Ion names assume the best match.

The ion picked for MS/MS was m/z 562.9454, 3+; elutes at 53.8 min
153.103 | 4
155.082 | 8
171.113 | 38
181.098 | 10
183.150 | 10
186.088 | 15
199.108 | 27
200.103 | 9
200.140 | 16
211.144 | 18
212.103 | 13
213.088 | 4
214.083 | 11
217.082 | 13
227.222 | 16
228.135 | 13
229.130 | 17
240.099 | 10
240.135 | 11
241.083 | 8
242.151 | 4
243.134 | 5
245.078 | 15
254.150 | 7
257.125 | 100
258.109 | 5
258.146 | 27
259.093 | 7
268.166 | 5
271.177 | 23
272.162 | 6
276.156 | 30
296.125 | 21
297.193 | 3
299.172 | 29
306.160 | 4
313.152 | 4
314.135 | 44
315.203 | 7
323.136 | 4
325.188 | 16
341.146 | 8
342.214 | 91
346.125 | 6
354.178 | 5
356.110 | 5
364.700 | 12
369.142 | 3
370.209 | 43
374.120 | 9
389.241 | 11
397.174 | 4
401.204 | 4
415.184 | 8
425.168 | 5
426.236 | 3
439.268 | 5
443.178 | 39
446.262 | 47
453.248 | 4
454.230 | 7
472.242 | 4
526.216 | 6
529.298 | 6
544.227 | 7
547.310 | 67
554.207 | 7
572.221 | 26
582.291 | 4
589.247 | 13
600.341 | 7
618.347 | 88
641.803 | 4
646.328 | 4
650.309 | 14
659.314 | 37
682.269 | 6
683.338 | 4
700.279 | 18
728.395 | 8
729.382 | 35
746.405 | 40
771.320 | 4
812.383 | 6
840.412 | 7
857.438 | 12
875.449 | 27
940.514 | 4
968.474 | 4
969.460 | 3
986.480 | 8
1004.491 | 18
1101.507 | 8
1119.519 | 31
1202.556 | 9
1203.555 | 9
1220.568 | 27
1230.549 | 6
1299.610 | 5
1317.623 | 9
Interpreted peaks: 276.156 [y2 +EK] | 389.241 [y3 +L] | 446.262 [y4 +G] | 547.310 [y5 +T] | 618.347 [y6 +A] | 746.405 [y7 +Q] | 875.449 [y8 +E] | 1004.491 [y9 +E] | 1119.519 [y10 +D] | 1220.568 [y11 +T] | 1317.623 [y12 +P] | 659.314 [y12++] | 200.103 [b3 +AAG] | 257.125 [b4 +G] | 370.209 [b5 +I] | 683.338 [b8 +PTD] | 812.383 [b9 +E] | 258.146 [y2-H2O] | 529.298 [y5-H2O] | 600.341 [y6-H2O] | 728.395 [y7-H2O] | 729.382 [y7-NH3] | 364.700 [y7-H2O++] | 857.438 [y8-H2O] | 986.480 [y9-H2O] | 1101.507 [y10-H2O] | 1202.556 [y11-H2O] | 1299.610 [y12-H2O] | 650.309 [y12-H2O++] | 229.130 [a4] | 342.214 [a5] | 171.113 [internal GI] | 181.098 [internal PT-H2O] | 183.150 [internal IP-CO] | 186.088 [internal AGG] | 199.108 [internal PT] | 211.144 [internal IP] | 217.082 [internal TD] | 228.135 [internal GGI] | 240.099 [internal EQ-H2O] | 241.083 [internal EE-H2O] | 243.134 [internal LE] | 245.078 [internal DE] | 254.150 [internal TGL-H2O] | 258.109 [internal EQ] | 259.093 [internal EE] | 268.166 [internal GIP] | 272.162 [internal TGL] | 296.125 [internal PTD-H2O] | 299.172 [internal AGGI] | 314.135 [internal PTD] | 325.188 [internal GGIP] | 346.125 [internal TDE] | 356.110 [internal DEE-H2O] | 374.120 [internal DEE] | 401.204 [internal TGLE] | 443.178 [internal PTDE] | 572.221 [internal PTDEE] | 700.279 [internal PTDEEQ] | 1203.555 [y11-H2O 13C]
Peptide: AAGGIPTDEEQATGLEK - 0.99
Modifications: none | Chemical formula: C70H115N19O29 | Monoisotopic mass: 1685.8108 Da | Error: +2.1 ppm | Intensity explained: 83% | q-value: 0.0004 | Observed mass: 1685.814 Da | Stretches of unproven order: A1-G3, E16-K17

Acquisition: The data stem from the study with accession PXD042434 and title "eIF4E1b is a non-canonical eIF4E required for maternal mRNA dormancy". Sample: Danio rerio. Protease for the digest: trypsin. Fragmented using HCD.